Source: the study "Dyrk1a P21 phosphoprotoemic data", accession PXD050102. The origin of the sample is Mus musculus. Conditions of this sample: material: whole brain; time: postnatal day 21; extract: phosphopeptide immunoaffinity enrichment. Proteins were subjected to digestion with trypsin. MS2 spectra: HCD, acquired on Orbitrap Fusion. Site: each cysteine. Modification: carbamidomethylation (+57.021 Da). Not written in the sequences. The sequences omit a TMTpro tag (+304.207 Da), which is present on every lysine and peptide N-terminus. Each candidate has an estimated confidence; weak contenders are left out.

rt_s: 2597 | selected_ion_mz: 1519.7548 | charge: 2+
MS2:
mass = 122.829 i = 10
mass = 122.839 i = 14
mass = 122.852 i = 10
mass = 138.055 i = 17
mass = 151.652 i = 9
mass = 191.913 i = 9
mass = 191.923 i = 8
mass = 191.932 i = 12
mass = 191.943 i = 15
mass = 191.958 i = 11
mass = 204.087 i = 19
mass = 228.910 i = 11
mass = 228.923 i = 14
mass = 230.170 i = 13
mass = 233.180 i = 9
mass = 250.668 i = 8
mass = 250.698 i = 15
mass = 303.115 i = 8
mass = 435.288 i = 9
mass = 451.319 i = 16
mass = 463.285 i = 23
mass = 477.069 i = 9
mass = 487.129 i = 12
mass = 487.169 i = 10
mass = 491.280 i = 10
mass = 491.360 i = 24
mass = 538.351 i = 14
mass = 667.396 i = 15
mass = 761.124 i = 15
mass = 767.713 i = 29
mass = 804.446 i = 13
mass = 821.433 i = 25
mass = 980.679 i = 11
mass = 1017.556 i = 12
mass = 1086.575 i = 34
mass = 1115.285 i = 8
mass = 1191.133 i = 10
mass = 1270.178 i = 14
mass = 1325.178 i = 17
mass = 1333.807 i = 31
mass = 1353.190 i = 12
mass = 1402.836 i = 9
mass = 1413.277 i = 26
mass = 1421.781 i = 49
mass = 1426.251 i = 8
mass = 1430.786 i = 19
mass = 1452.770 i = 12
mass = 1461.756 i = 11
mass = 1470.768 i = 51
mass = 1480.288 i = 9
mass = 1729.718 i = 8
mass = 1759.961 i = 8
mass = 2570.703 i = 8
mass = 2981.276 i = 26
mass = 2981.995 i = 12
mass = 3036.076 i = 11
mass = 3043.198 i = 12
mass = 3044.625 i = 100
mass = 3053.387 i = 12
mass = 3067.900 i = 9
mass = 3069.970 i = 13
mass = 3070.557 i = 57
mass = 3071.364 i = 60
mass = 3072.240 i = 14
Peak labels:
- 1470.768: prec-H3PO4++
- 1086.575: b9-H3PO4
- 1333.807: y6
- 821.433: b6
- 463.285: b2
- 451.319: y1
- 667.396: y3
- 538.351: y2
- 804.446: y4
- 1017.556: b8
- 435.288: a2
- 1402.836: y7-H3PO4
Candidates, best first:
1. GTPSSSPVS[+79.9663]PQES[+79.9663]PKHESK: near certain, 99%
Modified residues: phosphorylation on S9 and phosphorylation on S13 | Molecular formula: C106[13C]21H209N27[15N]6O47P2 | Bond coverage: 8 of 18 | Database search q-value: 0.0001 | Source protein: Sorbin and SH3 domain-containing protein 1 (Sorbs1, Q62417) | Residues: 50-68 | Measured neutral mass: 3037.495 Da